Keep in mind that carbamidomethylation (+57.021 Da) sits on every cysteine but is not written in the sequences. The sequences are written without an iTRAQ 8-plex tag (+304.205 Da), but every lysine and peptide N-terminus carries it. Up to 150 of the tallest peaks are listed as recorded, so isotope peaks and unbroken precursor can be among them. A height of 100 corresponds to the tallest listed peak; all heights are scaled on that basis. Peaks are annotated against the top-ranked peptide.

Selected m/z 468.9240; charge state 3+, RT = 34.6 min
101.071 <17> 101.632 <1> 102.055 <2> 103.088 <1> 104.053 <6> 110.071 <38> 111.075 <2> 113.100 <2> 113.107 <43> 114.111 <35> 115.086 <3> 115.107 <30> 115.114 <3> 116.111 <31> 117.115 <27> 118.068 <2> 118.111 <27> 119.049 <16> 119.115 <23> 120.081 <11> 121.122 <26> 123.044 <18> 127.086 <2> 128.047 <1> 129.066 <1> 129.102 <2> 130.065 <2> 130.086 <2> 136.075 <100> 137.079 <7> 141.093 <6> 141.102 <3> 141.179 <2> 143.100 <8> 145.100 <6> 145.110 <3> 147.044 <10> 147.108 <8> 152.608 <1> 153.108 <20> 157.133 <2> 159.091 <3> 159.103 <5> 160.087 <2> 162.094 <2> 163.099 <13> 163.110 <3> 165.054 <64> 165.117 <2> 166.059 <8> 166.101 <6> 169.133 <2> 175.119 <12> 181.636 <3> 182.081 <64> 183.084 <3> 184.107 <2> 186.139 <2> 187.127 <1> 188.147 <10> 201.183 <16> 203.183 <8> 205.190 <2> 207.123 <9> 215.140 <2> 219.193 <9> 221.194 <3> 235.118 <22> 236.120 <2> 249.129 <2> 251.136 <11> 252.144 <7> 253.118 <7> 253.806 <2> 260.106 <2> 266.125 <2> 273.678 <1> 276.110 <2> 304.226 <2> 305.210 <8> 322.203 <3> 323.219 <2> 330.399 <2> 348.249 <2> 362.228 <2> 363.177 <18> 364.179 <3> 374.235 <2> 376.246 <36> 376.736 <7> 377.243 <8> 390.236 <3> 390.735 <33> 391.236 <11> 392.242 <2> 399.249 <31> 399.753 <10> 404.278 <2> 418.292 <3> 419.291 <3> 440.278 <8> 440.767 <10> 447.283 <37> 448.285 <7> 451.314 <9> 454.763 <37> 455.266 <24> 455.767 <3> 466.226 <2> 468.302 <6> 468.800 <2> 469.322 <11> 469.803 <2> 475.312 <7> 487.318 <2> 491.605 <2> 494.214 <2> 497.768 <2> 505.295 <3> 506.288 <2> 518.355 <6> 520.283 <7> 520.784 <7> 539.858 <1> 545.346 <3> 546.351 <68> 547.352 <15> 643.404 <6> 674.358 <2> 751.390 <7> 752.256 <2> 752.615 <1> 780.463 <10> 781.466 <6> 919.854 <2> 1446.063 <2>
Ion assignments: 182.081 y1, 253.118 y2, 376.246 b1, 447.283 b2, 546.351 b3, 643.404 b4, 780.463 b5, 390.735 b5(2+), 454.763 b6(2+), 520.283 b7(2+), 348.249 a1, 518.355 a3, 207.123 int PH-CO, 235.118 int PH, 260.106 int QM, 266.125 int HQ, 363.177 int PHQ, 494.214 int PHQM, 101.071 imm Q, 104.053 imm M, 110.071 imm H, 136.075 imm Y, 305.210 tag ion, 113.107 tag reporter, 114.111 tag reporter, 115.107 tag reporter, 115.114 tag reporter, 116.111 tag reporter, 117.115 tag reporter, 118.111 tag reporter, 119.115 tag reporter, 121.122 tag reporter, 111.075 imm H iso1, 137.079 imm Y iso1, 183.084 y1 iso1, 236.120 int PH iso1, 364.179 int PHQ iso1, 391.236 b5(2+) iso1, 448.285 b2 iso1, 455.266 b6(2+) iso1, 455.767 b6(2+) iso2, 520.784 b7(2+) iso1, 547.352 b3 iso1, 781.466 b5 iso1
Sequence: AAVPHQMLAY (prob. 99%)
Monoisotopic mass: 1403.7538 Da; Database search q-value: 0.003; Specificity: one end was not made by the enzyme; Order not fixed by the main ion series: none

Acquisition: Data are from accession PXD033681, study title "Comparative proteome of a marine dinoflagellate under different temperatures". The sample was obtained from Prorocentrum donghaiense. Sample details: material: cells; medium: K medium in filtered seawater (30 psu); itraq mix: 19, 22, 25 and 28 °C, two biological replicates each. Protease for the digest: trypsin. The measurements used Q Exactive as the mass spectrometer and HCD for fragmentation.